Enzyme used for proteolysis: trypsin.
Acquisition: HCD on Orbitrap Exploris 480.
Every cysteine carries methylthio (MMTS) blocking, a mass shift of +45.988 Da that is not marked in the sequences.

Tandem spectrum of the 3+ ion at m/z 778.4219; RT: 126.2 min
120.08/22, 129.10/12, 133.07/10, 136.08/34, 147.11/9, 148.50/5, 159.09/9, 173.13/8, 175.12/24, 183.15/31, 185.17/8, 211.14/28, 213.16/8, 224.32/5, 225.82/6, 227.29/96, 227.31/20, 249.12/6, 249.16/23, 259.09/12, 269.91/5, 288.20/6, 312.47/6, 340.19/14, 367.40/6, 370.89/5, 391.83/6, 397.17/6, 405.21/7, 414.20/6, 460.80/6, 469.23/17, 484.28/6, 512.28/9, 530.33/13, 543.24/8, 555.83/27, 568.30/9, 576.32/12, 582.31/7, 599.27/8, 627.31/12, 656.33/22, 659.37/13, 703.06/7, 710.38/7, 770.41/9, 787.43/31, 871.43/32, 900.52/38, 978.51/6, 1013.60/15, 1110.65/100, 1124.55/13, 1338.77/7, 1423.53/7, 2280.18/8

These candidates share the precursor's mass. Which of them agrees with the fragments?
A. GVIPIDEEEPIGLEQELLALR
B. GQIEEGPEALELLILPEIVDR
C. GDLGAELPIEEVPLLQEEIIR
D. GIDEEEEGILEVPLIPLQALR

It is C, GDLGAELPIEEVPLLQEEIIR. b and y ions matched in the spectrum: 2 for A, 1 for B, 14 for C and 2 for D.

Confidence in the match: 99%
What each peak is: y(1) +R (175.12), y(2) +I (288.20), y(4) +EI (530.33), y(5) +E (659.37), y(6) +Q (787.43), y(7) +L (900.52), y(8) +L (1013.60), y(9) +P (1110.65), y(9)++ (555.83), y(11) +EV (1338.77), b(5) (414.20), b(6) +E (543.24), b(7) +L (656.33), b(11) (1124.55), y(6)-NH3 (770.41), int. ELP (340.19), int. PIEE (469.23), int. LLQE (484.28), int. PIEEV (568.30), int. PLLQEE (710.38)